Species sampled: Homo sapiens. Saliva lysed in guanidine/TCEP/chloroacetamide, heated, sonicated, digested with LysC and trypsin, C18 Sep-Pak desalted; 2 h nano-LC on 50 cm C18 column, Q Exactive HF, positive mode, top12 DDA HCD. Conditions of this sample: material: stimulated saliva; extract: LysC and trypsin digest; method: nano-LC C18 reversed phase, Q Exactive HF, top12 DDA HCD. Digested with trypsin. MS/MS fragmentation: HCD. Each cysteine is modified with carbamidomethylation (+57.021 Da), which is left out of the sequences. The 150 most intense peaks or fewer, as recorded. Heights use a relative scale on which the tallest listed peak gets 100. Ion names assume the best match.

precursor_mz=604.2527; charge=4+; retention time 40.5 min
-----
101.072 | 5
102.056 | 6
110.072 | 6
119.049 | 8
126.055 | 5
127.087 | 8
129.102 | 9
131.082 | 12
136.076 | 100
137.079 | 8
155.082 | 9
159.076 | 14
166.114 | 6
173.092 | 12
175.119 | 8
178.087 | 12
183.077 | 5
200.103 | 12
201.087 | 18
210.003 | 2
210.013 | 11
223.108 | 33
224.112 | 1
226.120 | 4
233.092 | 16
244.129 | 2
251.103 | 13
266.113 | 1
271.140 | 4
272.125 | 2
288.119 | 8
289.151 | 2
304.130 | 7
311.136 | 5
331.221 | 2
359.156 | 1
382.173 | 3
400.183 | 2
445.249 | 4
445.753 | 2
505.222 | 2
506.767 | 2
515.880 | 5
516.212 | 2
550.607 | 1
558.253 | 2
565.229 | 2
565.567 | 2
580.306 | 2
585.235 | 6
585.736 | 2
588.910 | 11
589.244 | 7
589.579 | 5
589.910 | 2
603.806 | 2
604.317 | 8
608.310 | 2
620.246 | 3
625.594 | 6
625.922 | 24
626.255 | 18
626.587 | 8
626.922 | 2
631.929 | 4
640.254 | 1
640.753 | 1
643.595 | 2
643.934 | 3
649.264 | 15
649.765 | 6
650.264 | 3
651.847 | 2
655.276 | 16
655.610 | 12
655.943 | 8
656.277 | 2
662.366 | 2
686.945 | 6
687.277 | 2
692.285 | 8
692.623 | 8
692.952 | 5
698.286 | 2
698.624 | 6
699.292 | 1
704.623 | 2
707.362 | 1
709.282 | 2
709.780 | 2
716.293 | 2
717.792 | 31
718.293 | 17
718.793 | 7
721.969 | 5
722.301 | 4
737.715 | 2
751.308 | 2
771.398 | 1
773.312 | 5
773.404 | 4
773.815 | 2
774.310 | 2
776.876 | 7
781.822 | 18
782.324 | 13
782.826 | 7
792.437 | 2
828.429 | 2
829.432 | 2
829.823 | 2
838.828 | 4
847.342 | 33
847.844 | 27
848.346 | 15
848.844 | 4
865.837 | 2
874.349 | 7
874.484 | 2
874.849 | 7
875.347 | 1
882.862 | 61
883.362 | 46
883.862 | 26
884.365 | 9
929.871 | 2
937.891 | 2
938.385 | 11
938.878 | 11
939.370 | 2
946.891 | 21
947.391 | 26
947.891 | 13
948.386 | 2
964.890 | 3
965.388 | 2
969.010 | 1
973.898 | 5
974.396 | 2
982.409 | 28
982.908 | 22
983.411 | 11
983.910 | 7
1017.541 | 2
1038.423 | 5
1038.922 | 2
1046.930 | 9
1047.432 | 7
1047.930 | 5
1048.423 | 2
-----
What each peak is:
immonium Y	136.076
y13^2	882.862
y13^2 M+1	883.362
a2	223.108
y12^2	847.342
y10^2	717.792
y15^2	982.409
y12^2 M+1	847.844
y13^2 M+2	883.862
y14^2 M+1	947.391
y15^2 M+1	982.908
y14^2	946.891
y11^2	781.822
internal-AE	201.087
y10^2 M+1	718.293
b2-H2O	233.092
y15^3	655.276
y12^2 M+2	848.346
y9^2	649.264
internal-SA	159.076
y11^2 M+1	782.324
y14^2 M+2	947.891
b2	251.103
y15^3 M+1	655.610
internal-AQ	200.103
internal-SA-CO	131.082
internal-AE-CO	173.092
y13^3	588.910
y15^2 M+2	983.411
y14-NH3^2	938.385
y14-NH3^2 M+1	938.878
y16^2	1046.930
y13^2 M+3	884.365
immonium Y M+1	137.079
y15^3 M+2	655.943
internal-SAE	288.119
y1	175.119
y10^2 M+2	718.793
y16^2 M+1	1047.432
y11^2 M+2	782.826
b3-H2O	304.130
y15^2 M+3	983.910
y13^3 M+1	589.244
y13-NH3^2	874.349
y13-NH3^2 M+1	874.849
y9^2 M+1	649.765
immonium H	110.072
y2^2	166.114
immonium E	102.056
y8^2	585.235
immonium Q	101.072
y16^2 M+2	1047.930
internal-AE-H2O	183.077
y17^3	721.969
y15-NH3^2	973.898
y11-NH3^2	773.312
y13^3 M+2	589.579
y16-NH3^2	1038.423
internal-AQA	271.140
y17^3 M+1	722.301
y12^2 M+3	848.844
y12-NH3^2	838.828
y9^2 M+2	650.264
y16-NH3^2 M+1	1038.922
y10-NH3^2 M+1	709.780
internal-AEA	272.125
y11-NH3^2 M+1	773.815
y12^3	565.229
y14^2 M+3	948.386
y7^2	505.222
y10-NH3^2	709.282
y8^2 M+1	585.736
internal-AEAQ	400.183
y15-NH3^2 M+1	974.396
y15^3 M+3	656.277
y2	331.221
y16^2 M+3	1048.423
y14-H2O^2	937.891
y13^3 M+3	589.910
y12^3 M+1	565.567
y11-NH3^2 M+2	774.310
y16^3	698.286
a2 M+1	224.112
internal-SAEA	359.156
y9-NH3^2	640.753
y13-NH3^2 M+2	875.347
y9-H2O^2	640.254
Ranking:
1. YSAEAQAMQHQCTCCQERR (99%)
Modified residues: only the fixed ones; Chemical formula: C93H148N34O34S4; Error: +1.5 ppm; Matched intensity: 78%; Cleavages seen: 13 of 18; Source protein: Mucin-5B (MUC5B, Q9HC84); Protein positions: 5691-5709; Residues whose order the peaks leave open: Y1-S2, T13-E17